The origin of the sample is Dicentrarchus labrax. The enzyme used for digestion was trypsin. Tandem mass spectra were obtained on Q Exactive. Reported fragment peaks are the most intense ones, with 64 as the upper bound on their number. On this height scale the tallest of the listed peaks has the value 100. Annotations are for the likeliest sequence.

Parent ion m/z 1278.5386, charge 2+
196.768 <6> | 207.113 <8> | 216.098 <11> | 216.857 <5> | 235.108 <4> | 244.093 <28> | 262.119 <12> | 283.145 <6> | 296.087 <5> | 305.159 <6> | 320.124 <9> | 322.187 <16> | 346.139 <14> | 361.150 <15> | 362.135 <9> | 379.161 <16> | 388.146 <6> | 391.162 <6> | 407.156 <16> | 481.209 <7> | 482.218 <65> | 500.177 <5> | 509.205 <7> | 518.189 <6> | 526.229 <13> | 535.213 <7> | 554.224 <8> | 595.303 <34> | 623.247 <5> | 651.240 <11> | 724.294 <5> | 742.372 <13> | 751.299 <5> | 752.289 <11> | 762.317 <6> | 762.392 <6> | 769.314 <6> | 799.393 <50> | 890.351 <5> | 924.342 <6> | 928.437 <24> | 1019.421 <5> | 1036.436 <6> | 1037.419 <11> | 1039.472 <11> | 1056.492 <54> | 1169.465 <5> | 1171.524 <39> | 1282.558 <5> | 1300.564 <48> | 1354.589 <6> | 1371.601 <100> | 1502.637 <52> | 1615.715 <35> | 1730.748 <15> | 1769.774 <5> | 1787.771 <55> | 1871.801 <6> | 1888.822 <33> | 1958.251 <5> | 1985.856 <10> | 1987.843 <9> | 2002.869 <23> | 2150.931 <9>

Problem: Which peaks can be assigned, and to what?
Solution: 322.187: y2, 482.218: y3, 595.303: y4, 742.372: y5, 799.393: y6, 928.437: y7, 1056.492: y8, 1171.524: y9, 1300.564: y10, 1371.601: y11, 1502.637: y12, 1615.715: y13, 1730.748: y14, 1787.771: y15, 1888.822: y16, 2002.869: y17, 244.093: b3, 407.156: b4, 554.224: b5, 769.314: b7, 305.159: y2-NH3, 1039.472: y8-NH3, 1282.558: y10-H2O, 1769.774: y15-H2O, 1871.801: y16-NH3, 651.240: b6-NH3, 751.299: b7-H2O, 752.289: b7-NH3, 924.342: b9-NH3, 1036.436: b10-H2O, 1037.419: b10-NH3, 216.098: a3, 379.161: a4, 526.229: a5, 207.113: int(AY-CO), 235.108: int(AY), 262.119: int(FN), 388.146: int(NTGD)

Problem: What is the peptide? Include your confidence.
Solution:
- GDAYFNTGDLMAEDQEGFIC(+57.02)FR	99%

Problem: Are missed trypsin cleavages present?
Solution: Zero.

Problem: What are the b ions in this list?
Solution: b3, b4, b5 and b7.

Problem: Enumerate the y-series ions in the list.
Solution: y2, y3, y4, y5, y6, y7, y8, y9, y10, y11, y12, y13, y14, y15, y16 and y17.